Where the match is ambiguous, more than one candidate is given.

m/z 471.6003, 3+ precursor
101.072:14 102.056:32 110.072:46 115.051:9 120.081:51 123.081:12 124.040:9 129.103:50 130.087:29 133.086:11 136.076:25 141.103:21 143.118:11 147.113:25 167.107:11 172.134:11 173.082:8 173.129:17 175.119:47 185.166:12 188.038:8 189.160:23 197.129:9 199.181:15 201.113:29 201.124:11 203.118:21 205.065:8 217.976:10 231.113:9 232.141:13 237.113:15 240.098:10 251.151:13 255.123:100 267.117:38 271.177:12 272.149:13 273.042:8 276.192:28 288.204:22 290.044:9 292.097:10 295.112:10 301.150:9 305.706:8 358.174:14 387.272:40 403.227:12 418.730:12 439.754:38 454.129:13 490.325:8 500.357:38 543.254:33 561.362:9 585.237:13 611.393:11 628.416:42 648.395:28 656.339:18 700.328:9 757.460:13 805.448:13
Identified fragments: {"y1 +R": 175.119, "y2 +L": 288.204, "y3 +V": 387.272, "y4 +L": 500.357, "y5 +Q": 628.416, "y6 +E": 757.460, "b2 +K(gg)D": 358.174, "b4 +GQ": 543.254, "b5 +I": 656.339, "y2-NH3": 271.177, "y5-NH3": 611.393, "Imm-Q": 101.072, "Imm-E": 102.056}
Assignment: K(gg)DGQIEQLVLR (confidence 99%)
Modified residues: a diglycine remnant of ubiquitin on K1
Chemical formula: C60H105N19O20
Mass error: +0.5 ppm
Bonds covered: 8 of 10
Protein: Inactive rhomboid protein 2 (RHBDF2, Q6PJF5)
Organism: Homo sapiens
Residues the ladder does not order: K1-D2, G3-Q4

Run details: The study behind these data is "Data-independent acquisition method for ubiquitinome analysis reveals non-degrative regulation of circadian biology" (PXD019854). Sample origin: Homo sapiens. Experimental condition: strain: U2OS; material: cells; treatment: MG132 (proteasome inhibitor); dose: 10 µM; time: 4 h; medium: DMEM with 10% fetal bovine serum; extract: diGly (K-ε-GG) antibody enrichment; fraction: pool P1. Digestion: trypsin. Instrument used: Q Exactive. Fragmentation used: HCD.